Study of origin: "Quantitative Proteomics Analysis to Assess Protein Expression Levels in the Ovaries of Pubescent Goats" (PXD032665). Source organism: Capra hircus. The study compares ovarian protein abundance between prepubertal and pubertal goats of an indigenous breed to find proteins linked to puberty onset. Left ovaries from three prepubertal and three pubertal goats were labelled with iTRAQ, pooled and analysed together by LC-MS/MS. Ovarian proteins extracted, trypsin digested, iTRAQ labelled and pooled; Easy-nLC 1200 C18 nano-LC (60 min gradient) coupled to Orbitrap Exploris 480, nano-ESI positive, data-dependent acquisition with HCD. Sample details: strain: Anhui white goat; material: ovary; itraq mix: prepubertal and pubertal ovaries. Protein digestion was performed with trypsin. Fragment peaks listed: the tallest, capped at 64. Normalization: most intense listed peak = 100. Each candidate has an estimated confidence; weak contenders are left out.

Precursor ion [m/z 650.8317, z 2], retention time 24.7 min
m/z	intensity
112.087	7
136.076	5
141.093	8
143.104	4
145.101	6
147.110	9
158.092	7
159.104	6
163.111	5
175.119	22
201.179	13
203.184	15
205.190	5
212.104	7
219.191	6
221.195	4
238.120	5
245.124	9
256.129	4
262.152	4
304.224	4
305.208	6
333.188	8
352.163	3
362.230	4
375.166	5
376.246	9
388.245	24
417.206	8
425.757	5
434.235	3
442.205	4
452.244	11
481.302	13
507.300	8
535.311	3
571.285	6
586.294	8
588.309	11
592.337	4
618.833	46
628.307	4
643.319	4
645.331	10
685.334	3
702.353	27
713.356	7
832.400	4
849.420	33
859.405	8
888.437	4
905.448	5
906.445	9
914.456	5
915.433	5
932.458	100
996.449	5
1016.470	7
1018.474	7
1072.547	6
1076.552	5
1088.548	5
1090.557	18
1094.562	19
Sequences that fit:
1. (itraq8)-M(ox)FGGPGTASR [99%]
Modifications: an iTRAQ 8-plex tag on the N-terminus and oxidation on M1
Molecular formula: C48[13C]7H89N16[15N]O17S
Precursor mass error: -4.6 ppm
Matched intensity: 38%
Cleavages seen: 8 of 9
Protein: Vimentin (VIM, A0A8C2RW95)
Protein's organism: Capra hircus
Stretches of unproven order: P5-G6
Assigned peaks:
112.087	7	Imm-R-NH3
136.076	5	?
141.093	8	?
143.104	4	?
145.101	6	?
147.110	9	?
158.092	7	y1-NH3
159.104	6	?
163.111	5	?
175.119	22	y1
201.179	13	?
203.184	15	?
205.190	5	?
212.104	7	int(GGP)
219.191	6	?
221.195	4	?
238.120	5	int(PGT-H2O)
245.124	9	y2-NH3
256.129	4	int(PGT)
262.152	4	y2
304.224	4	?
305.208	6	?
333.188	8	y3
352.163	3	?
362.230	4	?
375.166	5	?
376.246	9	?
388.245	24	?
417.206	8	y4-NH3
425.757	5	?
434.235	3	y4
442.205	4	?
452.244	11	b1
481.302	13	?
507.300	8	?
535.311	3	?
571.285	6	y6-NH3
586.294	8	?
588.309	11	y6
592.337	4	b3-CH4SO
618.833	46	precursor-CH4SO++
628.307	4	y7-NH3
643.319	4	?
645.331	10	y7
685.334	3	?
702.353	27	y8
713.356	7	b4
832.400	4	y9-NH3
849.420	33	y9
859.405	8	?
888.437	4	?
905.448	5	?
906.445	9	?
914.456	5	?
915.433	5	?
932.458	100	?
996.449	5	?
1016.470	7	?
1018.474	7	?
1072.547	6	?
1076.552	5	?
1088.548	5	?
1090.557	18	?
1094.562	19	?